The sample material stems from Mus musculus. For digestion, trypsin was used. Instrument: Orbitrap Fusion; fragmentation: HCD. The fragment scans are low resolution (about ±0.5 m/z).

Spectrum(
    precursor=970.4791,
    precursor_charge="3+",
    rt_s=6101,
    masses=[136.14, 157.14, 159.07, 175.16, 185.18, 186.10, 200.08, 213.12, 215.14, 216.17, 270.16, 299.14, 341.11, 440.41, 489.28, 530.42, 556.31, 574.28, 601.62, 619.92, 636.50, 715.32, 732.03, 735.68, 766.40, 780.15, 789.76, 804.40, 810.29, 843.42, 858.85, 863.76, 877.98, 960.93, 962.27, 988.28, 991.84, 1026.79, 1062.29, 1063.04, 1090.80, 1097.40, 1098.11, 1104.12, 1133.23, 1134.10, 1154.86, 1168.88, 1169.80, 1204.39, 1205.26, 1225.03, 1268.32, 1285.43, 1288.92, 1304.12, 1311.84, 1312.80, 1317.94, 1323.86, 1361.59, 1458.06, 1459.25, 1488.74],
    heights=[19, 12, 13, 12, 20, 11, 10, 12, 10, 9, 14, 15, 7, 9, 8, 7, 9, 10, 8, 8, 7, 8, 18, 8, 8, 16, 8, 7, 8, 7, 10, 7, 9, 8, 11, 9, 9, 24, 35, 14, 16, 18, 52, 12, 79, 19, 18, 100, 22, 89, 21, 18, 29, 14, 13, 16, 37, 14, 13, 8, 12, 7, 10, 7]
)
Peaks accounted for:
- 175.16: y1
- 789.76: y13++
- 962.27: y16++
- 1026.79: y17++
- 1062.29: y18++
- 1097.40: y19++
- 1133.23: y20++
- 1168.88: y21++
- 1204.39: y22++
- 1268.32: y23++
- 1361.59: y25++
- 574.28: b6
- 157.14: y1-H2O
- 530.42: y4-H2O
- 556.31: b6-H2O
- 715.32: b15-H2O++
- 270.16: b3-H2O or y2-H2O
- 732.03: y12++ or y19+++
- 1311.84: y24++ or b25++
Best hit: TSVSQAAAAAESEEDFLRQLGVTEMLR
Estimated confidence: 0.99
Calculated monoisotopic mass: 2908.4237 Da; Precursor mass error: -2.8 ppm; Bond coverage: 11 of 26; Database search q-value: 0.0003; Species: Mus musculus; Measured neutral mass: 2908.415 Da